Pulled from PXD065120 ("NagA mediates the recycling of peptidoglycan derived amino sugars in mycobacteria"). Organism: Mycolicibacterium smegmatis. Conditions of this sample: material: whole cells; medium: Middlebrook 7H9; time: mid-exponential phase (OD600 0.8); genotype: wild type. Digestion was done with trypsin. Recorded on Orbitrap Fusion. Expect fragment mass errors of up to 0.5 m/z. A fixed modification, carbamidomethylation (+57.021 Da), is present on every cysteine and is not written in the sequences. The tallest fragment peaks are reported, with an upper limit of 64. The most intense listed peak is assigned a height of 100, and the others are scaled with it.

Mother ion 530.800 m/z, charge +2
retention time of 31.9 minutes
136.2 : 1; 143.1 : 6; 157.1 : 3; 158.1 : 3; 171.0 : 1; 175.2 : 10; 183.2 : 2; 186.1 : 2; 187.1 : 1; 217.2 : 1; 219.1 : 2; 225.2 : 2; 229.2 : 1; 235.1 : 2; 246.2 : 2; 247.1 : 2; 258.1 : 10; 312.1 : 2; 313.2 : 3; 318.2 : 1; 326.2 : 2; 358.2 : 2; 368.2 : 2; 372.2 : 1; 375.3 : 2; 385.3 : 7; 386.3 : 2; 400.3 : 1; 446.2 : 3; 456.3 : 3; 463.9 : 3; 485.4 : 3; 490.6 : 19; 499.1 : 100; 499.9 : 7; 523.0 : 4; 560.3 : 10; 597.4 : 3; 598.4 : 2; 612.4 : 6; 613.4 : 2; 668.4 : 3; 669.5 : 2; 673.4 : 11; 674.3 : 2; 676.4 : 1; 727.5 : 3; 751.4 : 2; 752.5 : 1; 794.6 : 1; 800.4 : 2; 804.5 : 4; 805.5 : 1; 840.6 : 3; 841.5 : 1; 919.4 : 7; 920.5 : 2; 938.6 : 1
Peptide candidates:
* RLDVLAM(ox)AR, probability 90%
Formula: C44H81N15O13S
Monoisotopic mass: 1059.5859 Da
Share of listed intensity explained: 17%
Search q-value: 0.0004
Protein match: Fumarate hydratase class II (fumC, A0R2U8)
Location: 455-463
Taxon: Mycolicibacterium smegmatis
Matched peaks: y_1 = 175.2, b_3 = 385.3, b_5 = 597.4, b_6 = 668.4, y_1-H2O = 157.1, y_1-NH3 = 158.1, y_3-H2O = 375.3, y_4-H2O = 446.2, y_5-NH3 = 560.3, a_4 = 456.3, b_3 M+1 = 386.3, b_6 M+1 = 669.5